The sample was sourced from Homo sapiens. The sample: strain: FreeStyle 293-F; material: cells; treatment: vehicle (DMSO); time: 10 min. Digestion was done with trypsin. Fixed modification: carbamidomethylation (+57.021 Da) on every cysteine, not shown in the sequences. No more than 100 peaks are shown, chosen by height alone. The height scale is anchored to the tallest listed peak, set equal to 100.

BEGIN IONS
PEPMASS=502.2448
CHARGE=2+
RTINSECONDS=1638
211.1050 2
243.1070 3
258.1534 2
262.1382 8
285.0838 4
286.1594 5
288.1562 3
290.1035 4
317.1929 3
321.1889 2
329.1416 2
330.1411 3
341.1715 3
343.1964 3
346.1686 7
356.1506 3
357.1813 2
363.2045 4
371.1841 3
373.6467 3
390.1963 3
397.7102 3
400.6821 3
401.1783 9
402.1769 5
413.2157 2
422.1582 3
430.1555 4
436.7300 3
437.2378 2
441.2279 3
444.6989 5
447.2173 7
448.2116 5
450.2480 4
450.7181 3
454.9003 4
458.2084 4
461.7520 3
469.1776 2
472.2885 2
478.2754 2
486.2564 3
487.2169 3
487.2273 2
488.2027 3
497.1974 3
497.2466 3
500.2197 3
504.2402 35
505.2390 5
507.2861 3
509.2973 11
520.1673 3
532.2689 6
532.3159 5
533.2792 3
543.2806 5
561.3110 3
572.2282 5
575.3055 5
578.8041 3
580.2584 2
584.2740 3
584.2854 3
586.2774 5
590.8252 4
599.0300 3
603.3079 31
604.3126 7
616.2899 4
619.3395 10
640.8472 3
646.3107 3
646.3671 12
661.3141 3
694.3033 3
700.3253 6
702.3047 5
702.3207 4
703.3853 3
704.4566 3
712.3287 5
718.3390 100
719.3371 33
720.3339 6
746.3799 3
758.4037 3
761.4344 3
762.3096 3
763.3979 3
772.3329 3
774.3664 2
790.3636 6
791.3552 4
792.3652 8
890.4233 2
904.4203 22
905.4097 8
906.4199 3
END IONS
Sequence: VWDVGGQDK
Est. probability: 99%
Close rivals: none in contention
Chemical formula: C44H66N12O15
Mass error: -2.0 ppm
Cleavages seen: 7 of 8
Precursor neutral mass: 1002.475 Da
Stretches of unproven order: D8-K9
Peak identities:
* 718.34 = y7
* 504.24 = y5
* 719.34 = y7 isotope
* 603.31 = y6
* 904.42 = y8
* 401.18 = b3
* 262.14 = y2
* 604.31 = y6 isotope
* 447.22 = y4
* 700.33 = y7-H2O
* 720.33 = y7 2nd isotope
* 586.28 = y6-NH3
* 286.16 = b2
* 505.24 = y5 isotope
* 487.22 = y5-NH3
* 243.11 = internal-GGQ
* 390.20 = y3
* 329.14 = internal-DVGG